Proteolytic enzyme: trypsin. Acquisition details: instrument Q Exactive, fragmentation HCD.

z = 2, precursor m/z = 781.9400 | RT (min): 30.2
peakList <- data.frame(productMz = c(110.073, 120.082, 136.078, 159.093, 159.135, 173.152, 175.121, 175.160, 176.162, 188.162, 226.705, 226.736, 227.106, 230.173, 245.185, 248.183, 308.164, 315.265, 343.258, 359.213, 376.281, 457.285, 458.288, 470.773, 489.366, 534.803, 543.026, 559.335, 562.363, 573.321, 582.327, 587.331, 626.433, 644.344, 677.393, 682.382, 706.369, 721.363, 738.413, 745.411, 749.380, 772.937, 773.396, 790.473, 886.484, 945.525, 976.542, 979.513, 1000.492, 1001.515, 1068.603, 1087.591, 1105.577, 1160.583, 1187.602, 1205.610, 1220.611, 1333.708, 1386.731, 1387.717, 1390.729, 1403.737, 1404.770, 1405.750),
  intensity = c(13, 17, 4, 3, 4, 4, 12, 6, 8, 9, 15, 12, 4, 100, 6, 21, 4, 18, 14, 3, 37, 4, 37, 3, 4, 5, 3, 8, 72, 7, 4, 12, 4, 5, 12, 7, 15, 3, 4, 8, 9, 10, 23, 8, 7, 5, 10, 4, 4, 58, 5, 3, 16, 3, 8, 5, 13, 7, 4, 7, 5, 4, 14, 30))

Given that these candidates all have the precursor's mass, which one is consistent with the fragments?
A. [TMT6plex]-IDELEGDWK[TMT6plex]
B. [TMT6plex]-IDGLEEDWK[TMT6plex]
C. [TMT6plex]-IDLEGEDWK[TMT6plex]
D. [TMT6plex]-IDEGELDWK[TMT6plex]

Best fit: D
Series b and y, matched ions: 12 for A, 10 for B, 10 for C and 15 for D.

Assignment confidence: high, 99%
Ions assigned: 159.093 (imm. W), 230.173 (whole tag), 315.265 (a1), 343.258 (b1), 376.281 (y1), 458.288 (b2), 559.335 (a3), 562.363 (y2), 587.331 (b3), 644.344 (b4), 677.393 (y3), 745.411 (a5), 772.937 (parent-H2O++), 773.396 (b5), 790.473 (y4), 886.484 (b6), 976.542 (y6), 1001.515 (b7), 1087.591 (y7-H2O), 1105.577 (y7), 1187.602 (b8), 1220.611 (y8)